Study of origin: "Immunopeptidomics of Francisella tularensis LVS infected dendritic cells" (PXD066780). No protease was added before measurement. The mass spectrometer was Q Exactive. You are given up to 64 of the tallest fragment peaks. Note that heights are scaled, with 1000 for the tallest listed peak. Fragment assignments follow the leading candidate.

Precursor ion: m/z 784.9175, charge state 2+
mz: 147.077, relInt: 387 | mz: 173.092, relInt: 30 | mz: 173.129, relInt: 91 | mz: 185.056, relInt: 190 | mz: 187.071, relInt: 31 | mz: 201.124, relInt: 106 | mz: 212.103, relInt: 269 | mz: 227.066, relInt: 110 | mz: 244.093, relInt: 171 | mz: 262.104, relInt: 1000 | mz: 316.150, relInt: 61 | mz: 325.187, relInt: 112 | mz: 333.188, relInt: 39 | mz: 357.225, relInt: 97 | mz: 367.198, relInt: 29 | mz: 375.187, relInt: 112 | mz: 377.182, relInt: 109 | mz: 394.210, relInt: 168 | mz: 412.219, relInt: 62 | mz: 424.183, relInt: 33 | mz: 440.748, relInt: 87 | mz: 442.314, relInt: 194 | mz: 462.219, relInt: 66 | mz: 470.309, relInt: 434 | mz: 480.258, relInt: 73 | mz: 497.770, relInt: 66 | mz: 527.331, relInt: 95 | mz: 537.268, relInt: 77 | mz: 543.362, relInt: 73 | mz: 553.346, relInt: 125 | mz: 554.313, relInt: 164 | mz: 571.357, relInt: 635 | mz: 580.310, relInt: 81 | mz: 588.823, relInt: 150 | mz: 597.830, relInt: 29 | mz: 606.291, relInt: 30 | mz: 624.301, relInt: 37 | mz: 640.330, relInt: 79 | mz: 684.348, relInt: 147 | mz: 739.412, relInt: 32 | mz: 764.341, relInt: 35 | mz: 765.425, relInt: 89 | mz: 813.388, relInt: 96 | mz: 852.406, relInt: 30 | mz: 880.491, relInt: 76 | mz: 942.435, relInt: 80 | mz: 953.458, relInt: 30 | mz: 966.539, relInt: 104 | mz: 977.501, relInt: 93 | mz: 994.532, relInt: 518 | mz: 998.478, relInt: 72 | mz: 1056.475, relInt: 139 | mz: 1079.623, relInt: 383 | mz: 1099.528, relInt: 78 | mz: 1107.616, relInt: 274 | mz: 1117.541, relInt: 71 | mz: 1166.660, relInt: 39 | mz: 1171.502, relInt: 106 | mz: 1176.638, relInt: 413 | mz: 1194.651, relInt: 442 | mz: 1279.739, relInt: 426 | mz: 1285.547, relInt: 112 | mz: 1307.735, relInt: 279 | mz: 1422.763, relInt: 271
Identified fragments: 262.104 y2, 571.357 b5, 994.532 b9, 1194.651 b11, 470.309 b4, 1279.739 a12, 1176.638 b11-H2O, 147.077 y1, 1079.623 a10, 1307.735 b12, 1107.616 b10, 1422.763 b13, 212.103 int PN, 442.314 a4, 244.093 y2-H2O, 554.313 b10++, 588.823 b11-H2O++, 553.346 b5-H2O, 375.187 y3, 325.187 int PNL, 201.124 int TV, 966.539 a9, 357.225 b3, 977.501 b9-NH3, 173.129 int TV-CO, 765.425 b7-H2O, 440.748 b8++, 640.330 int PNLSID, 1099.528 y10, 537.268 int PDPNL, 880.491 b8, 543.362 a5, 998.478 y9, 497.770 b9++, 462.219 y4, 412.219 int PNLS, 316.150 int SID, 1166.660 a11, 624.301 int PDPNLS, 424.183 int PDPN, 597.830 b11++
Candidates:
1) RTVITPDPNLSIDQ 99%
Modifications: none
Chemical formula: C67H113N19O24
Mass error: -0.1 ppm
Explained intensity: 82%
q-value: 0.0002
Taxon: Mus musculus
Precursor neutral mass: 1567.820 Da
Order not shown by the fragments: R1-V3, P6-P8